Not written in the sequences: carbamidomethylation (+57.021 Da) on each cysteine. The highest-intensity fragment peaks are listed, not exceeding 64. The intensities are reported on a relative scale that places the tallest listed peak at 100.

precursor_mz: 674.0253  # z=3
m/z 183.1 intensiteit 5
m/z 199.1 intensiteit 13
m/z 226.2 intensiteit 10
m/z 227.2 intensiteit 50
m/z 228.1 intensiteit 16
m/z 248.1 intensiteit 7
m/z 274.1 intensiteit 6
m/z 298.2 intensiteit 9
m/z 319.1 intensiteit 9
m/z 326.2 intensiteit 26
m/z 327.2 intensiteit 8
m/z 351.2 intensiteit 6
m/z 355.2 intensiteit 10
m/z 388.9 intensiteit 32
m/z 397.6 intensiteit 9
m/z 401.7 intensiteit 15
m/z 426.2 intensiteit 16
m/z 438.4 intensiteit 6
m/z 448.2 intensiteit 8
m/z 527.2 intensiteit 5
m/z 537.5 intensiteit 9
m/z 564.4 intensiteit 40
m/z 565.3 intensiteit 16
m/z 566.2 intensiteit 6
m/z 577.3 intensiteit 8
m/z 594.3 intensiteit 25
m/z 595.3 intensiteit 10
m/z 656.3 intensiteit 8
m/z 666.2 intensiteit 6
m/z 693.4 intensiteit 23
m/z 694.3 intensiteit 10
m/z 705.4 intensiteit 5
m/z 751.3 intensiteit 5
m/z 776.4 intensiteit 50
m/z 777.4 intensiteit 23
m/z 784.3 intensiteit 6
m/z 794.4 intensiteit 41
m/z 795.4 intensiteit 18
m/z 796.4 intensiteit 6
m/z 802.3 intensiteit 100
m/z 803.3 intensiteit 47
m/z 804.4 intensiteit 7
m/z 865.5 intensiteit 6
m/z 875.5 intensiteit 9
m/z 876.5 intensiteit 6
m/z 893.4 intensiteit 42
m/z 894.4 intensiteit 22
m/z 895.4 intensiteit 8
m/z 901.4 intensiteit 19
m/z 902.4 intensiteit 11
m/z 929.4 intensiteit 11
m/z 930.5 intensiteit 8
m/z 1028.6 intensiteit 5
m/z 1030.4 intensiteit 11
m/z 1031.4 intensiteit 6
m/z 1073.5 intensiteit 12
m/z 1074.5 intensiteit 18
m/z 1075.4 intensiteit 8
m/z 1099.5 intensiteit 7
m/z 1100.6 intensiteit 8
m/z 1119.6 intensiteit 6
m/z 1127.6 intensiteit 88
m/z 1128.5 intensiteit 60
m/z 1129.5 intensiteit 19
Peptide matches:
1. KPEAPAVTVPEVPQEATEK, 0.99
PTMs: none; Molecular formula: C89H146N22O31; Mass error: +0.8 ppm; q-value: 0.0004; Order not fixed by the main ion series: K1-P2, P5-A6, Q14-E15, A16-K19
Identified fragments:
- 226.2: b2
- 355.2: b3
- 401.7: y7(2+)
- 426.2: b4
- 438.4: b9-18(2+)
- 448.2: y4
- 564.4: y10(2+)
- 594.3: b6
- 595.3: b6 iso1
- 693.4: b7
- 694.3: b7 iso1
- 705.4: y6
- 776.4: b8-18
- 784.3: y7-18
- 794.4: b8
- 795.4: b8 iso1
- 802.3: y7
- 803.3: y7 iso1
- 875.5: b9-18
- 893.4: b9
- 894.4: b9 iso1
- 901.4: y8
- 902.4: y8 iso1
- 1030.4: y9
- 1031.4: y9 iso1
- 1119.6: b11
- 1127.6: y10
- 1128.5: y10 iso1

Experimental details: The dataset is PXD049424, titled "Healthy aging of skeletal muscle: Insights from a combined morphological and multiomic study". Source organism: Homo sapiens. Conditions of this sample: material: skeletal muscle biopsy; clinical group: healthy (no neuromuscular disorder); extract: whole tissue protein lysate, tryptic digest. Proteolysis: trypsin. Data were collected with HCD fragmentation on Orbitrap Fusion Lumos. Fragments were measured at unit resolution, so match them within 0.5 m/z.